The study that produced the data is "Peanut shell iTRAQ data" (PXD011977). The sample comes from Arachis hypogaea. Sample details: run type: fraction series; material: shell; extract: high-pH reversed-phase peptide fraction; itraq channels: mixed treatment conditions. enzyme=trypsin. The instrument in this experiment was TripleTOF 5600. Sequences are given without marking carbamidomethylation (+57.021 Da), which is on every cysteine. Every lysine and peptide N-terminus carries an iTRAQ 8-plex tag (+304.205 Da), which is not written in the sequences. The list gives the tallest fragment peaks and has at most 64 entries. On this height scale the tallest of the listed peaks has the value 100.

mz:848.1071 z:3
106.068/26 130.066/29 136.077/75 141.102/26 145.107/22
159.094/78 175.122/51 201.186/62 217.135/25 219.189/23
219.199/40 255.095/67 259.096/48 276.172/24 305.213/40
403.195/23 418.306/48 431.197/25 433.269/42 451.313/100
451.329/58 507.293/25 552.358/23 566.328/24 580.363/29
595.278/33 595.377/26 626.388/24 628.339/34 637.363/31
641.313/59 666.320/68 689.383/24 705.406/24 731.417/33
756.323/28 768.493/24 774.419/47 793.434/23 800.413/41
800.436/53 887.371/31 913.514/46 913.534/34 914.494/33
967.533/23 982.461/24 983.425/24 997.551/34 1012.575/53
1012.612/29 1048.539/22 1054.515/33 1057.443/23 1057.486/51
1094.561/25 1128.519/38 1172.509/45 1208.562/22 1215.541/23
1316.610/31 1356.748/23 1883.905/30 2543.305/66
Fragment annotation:
Y immonium	136.08
b6	1012.58
y1	175.12
y9	1057.49
b5	913.51
b1	433.27
b4	800.41
cleaved tag	305.21
y10	1128.52
y7	887.37
b3	637.36
y12	1316.61
y6	756.32
y8-NH3	983.43
y11	1215.54
Top candidate: QFGYIVLTTSAGIMDHEEAR (0.99)
Molecular formula: C105[13C]7H176N29[15N]O35S
Error: +6.1 ppm
Intensity explained: 26%
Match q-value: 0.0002
Order not fixed by the main ion series: F2-G3, L7-T8, G12-I13, D15-A19